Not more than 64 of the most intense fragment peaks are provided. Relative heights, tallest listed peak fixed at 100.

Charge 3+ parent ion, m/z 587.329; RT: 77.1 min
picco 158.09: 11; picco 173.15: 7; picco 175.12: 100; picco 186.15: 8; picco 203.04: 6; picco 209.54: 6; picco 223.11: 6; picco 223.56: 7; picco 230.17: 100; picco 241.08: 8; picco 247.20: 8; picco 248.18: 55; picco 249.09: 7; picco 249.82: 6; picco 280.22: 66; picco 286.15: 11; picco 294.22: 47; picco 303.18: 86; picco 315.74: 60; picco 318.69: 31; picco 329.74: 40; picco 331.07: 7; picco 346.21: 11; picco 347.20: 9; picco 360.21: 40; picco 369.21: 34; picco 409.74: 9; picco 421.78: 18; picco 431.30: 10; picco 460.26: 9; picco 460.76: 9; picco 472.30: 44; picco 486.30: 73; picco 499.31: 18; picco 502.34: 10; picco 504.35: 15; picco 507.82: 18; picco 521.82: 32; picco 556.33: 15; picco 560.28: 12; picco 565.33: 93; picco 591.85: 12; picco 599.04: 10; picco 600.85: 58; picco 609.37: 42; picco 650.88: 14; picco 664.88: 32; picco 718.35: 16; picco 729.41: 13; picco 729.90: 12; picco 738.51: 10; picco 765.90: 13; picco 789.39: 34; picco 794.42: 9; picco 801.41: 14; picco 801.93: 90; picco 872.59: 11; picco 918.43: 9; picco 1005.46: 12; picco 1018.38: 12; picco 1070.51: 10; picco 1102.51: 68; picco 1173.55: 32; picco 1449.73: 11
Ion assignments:
y(1): 175.12
cleaved tag: 230.17
b(7)²⁺: 565.33
y(2): 303.18
b(5)²⁺: 486.30
y(10): 1102.51
b(8)²⁺: 600.85
b(1)²⁺: 294.22
b(2)²⁺: 329.74
y(7): 789.39
b(9)²⁺: 664.88
b(6)²⁺: 521.82
y(11): 1173.55
b(4)²⁺: 421.78
y(6): 718.35
b(7)-H2O²⁺: 556.33
b(10)²⁺: 729.41
y(4): 560.28
y(9): 1005.46
b(8)-H2O²⁺: 591.85
y(2)-NH3: 286.15
y(1)-NH3: 158.09
y(8): 918.43
Sequence: [+229.1629]-K[+229.1629]APSEASAQEQR
P(correct): 0.99
Theoretical neutral mass: 1758.9630 Da
Bond coverage: 11 of 11
Protein match: rRNA methyltransferase 3, mitochondrial (MRM3, Q9HC36)
Location: 60-71
Protein's organism: Homo sapiens

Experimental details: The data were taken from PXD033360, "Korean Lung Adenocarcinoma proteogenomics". organism=Homo sapiens. Protease used: trypsin. Fragment spectra were generated by HCD and measured on Q Exactive.